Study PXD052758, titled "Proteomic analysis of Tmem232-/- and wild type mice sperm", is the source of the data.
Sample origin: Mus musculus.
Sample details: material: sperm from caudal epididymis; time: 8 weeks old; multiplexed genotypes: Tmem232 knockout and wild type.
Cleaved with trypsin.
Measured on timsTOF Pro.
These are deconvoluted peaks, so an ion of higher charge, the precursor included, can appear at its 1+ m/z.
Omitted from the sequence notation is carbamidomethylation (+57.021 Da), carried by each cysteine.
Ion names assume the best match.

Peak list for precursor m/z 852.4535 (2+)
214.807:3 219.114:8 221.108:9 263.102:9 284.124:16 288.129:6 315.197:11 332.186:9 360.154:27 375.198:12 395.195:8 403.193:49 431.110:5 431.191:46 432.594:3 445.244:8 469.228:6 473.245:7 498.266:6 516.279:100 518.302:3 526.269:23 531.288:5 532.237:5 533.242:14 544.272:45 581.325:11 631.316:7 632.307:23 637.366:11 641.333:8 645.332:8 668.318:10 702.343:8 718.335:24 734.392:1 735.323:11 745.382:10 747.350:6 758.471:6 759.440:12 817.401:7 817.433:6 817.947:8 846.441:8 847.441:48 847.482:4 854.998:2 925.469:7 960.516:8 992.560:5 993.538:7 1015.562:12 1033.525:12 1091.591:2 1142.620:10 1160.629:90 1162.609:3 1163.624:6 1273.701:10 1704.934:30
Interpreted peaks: 284.124 = b3 | 315.197 = y3 | 360.154 = PDF internal | 431.191 = b4 | 516.279 = a5 | 526.269 = b5-H2O | 532.237 = PAFSE internal | 544.272 = b5 | 637.366 = y12++ | 641.333 = b6 | 992.560 = y9 | 1142.620 = y11-H2O | 1160.629 = y11 | 1273.701 = y12
Best candidate: APDFIPAFSEVSKPAK
Certainty: high, 90%
Also possible: none
PTMs: none
Theoretical neutral mass: 1702.8930 Da
Precursor error: -0.3 ppm
Matched intensity: 46%
Backbone bonds with an ion: 6 of 15
Protein match: SPEM family member 3 (Spem3, A0A1B0GT45)
Position in protein: 236-251
Species: Mus musculus
Measured neutral mass: 1702.892 Da
Residues whose order the peaks leave open: A1-D3, F8-K13, P14-K16